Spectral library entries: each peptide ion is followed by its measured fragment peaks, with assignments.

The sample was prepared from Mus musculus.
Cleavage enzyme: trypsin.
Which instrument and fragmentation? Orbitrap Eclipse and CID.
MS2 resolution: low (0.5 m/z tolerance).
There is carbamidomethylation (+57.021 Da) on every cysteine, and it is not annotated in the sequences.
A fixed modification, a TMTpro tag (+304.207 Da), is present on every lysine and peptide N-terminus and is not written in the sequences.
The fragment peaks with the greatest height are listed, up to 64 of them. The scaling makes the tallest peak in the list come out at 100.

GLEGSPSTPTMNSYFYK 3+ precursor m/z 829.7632
444.49 5
451.42 57 y1
452.53 8 y1 isotope
508.42 15 b8-H2O++
604.44 7 b3
613.90 6
614.58 87 y2
615.55 16 y2 isotope
616.40 7
661.46 6 b4
672.99 8 b11-H2O++
673.74 12
676.33 6
719.17 9 y9-H2O++
727.79 31 y9++
728.50 49
729.84 10
730.55 5
748.57 58 b5
749.47 19 b5 isotope
760.53 7
761.60 100 y3
762.56 33 y3 isotope
773.61 24 b13-H2O++
778.71 18 y10++
782.77 61 b13++
812.40 14
818.15 28
841.43 8
846.47 19
854.97 29 b14-H2O++
855.62 36
864.28 27 b14++
870.78 32 y12++
919.84 5
924.58 25 y4
925.55 13 y4 isotope
928.96 46
932.60 11 b7
933.54 7
937.78 78 b15++
938.65 6
942.81 5 y14++
961.41 6
962.45 7
1004.36 5
1009.95 5
1010.51 8
1011.03 6
1011.62 11 y5
1012.49 8 y5 isotope
1015.59 10 b8-H2O
1016.56 6 b8-H2O isotope
1019.45 55 b16++
1033.61 85 b8
1034.64 39 b8 isotope
1035.76 5
1125.79 11 y6
1126.59 15
1127.57 8
1362.69 8 b11
1363.73 9
1454.71 7 y9
1455.70 6 y9 isotope
Confidence: 99%

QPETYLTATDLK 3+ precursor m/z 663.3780
388.33 5
389.27 4
417.25 4
433.38 13 b1
450.28 3
451.49 91 y1
452.56 9 y1 isotope
453.54 12
462.93 5
467.76 3
468.33 4
477.09 4 y6++
502.34 4 a2
519.18 10 b6++
524.66 5
548.24 3
549.28 5
549.82 6
560.48 13 b7-H2O++
561.30 3
563.51 3
564.52 49 y2
565.61 14 y2 isotope
569.38 18 b7++
569.93 16
596.28 100
605.33 36 b8++
614.32 3
632.53 3
633.93 3
643.01 4
646.71 31 b9-H2O++
647.83 5
651.71 43
655.53 11 b9++
679.53 19 y3
680.44 8 y3 isotope
704.12 26 b10-H2O++
705.04 3
705.67 3
712.98 29 b10++
713.53 18
738.77 4
742.54 3 b4-H2O
760.53 13 b4
761.31 11
769.72 89 b11++
770.78 5
778.54 6 y11++
780.51 18 y4
781.62 6 y4 isotope
833.77 3
834.63 4 y5-NH3
851.61 3 y5
887.52 3
923.48 8 b5
924.54 7
934.70 6 y6-H2O
952.58 4 y6
993.42 3
1036.71 12 b6
1037.66 11
1137.66 6 b7
1138.70 3 b7 isotope
Confidence: 99%

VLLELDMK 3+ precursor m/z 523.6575
219.11 5
229.14 7
243.04 2
291.73 10 y2++
315.83 4
340.15 2
349.34 8 y3++
356.23 1
358.14 8
360.11 2
380.31 27 b4++
380.97 2
388.22 6
396.82 11 y4-H2O++
404.31 4 b1
405.84 19 y4++
414.49 4
428.06 1
436.29 2
436.99 72 b5++
447.53 1
449.32 3
450.26 4
450.78 4
451.45 100 y1
452.55 7 y1 isotope
458.07 17
461.37 3
470.33 3 y5++
471.27 4
480.14 1
485.75 1
486.51 2
493.58 2
494.54 74 b6++
505.17 1
505.74 2
506.40 2
507.36 1
508.26 1
511.68 5
514.83 13
517.48 8 b2
560.00 46 b7++
582.55 43 y2
584.27 5
630.57 16 b3
631.56 2 b3 isotope
679.52 9 y3-H2O
680.49 3
696.52 1
697.48 35 y3
698.58 5 y3 isotope
758.55 2
759.08 4
759.60 54 b4
760.58 7 b4 isotope
792.59 2 y4-H2O
810.50 2 y4
827.43 4
828.48 4
872.60 8 b5
987.65 30 b6
988.66 5 b6 isotope
Confidence: 99%

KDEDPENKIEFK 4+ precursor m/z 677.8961
426.98 4 b2++
451.67 4
491.53 4 b3++
539.68 1
549.05 66 b4++
549.95 2
550.45 1
598.44 3 y2
624.04 3
643.12 2
645.90 1
646.42 2
652.11 1
656.90 2
661.85 10 b6++
665.63 1
669.16 2
694.19 3 y6++
704.60 9 b10+++
727.45 7 y3
728.39 3 y3 isotope
729.38 2
753.91 3
789.53 1
798.59 1
802.38 2
806.99 37 y8++
807.65 38
808.85 2
826.46 3
827.40 6
840.65 2 y4
844.63 3
845.11 2
845.59 4
846.30 3
849.78 2
851.00 100
852.38 20
860.27 3
860.76 2
864.79 3 y9++
904.58 2
929.37 6
935.81 3
936.62 2
937.19 2
937.87 4
938.62 3
939.51 4
940.58 1
986.56 2
1096.70 4 b4
1097.54 1 b4 isotope
1194.39 1
1195.04 2
1195.71 1
1196.69 5
1197.52 3
1198.19 2
1198.98 5
1199.98 3
1454.77 2
1455.89 2
Confidence: 99%